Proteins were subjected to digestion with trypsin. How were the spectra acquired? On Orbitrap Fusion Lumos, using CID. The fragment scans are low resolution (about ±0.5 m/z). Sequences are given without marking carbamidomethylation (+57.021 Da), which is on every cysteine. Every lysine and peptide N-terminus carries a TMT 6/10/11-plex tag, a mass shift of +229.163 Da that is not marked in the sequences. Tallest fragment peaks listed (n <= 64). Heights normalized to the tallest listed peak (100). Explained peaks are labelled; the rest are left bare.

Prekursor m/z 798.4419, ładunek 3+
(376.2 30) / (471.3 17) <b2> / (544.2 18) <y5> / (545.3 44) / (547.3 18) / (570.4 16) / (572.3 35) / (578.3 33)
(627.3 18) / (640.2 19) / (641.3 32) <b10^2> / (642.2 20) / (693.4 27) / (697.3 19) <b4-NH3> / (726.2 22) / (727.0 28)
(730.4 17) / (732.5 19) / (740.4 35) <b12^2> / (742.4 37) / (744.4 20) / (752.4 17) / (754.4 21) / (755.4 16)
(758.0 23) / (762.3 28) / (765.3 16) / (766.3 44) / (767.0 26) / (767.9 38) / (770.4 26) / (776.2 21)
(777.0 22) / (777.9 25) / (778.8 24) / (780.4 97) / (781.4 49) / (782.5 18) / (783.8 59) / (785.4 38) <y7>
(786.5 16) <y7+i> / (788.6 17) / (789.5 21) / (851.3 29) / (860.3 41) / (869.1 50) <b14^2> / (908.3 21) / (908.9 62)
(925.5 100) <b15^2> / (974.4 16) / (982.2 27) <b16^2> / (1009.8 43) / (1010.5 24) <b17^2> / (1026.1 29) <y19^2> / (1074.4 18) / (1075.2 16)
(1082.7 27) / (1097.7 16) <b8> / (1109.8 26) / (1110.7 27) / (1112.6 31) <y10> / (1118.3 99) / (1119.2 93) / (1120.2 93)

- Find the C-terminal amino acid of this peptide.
  R, that is, arginine.

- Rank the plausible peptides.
  LQSRPTQGPSPTEQLLGQAR - 99%

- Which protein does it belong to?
  Nitric oxide synthase 3 (Nos3, P70313), residues 108 to 127.

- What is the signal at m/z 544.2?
  The peak at m/z 544.2 is the ion y5, which here means the last 5 residues (LGQAR), charge 1+.

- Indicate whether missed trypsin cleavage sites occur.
  The peptide contains none.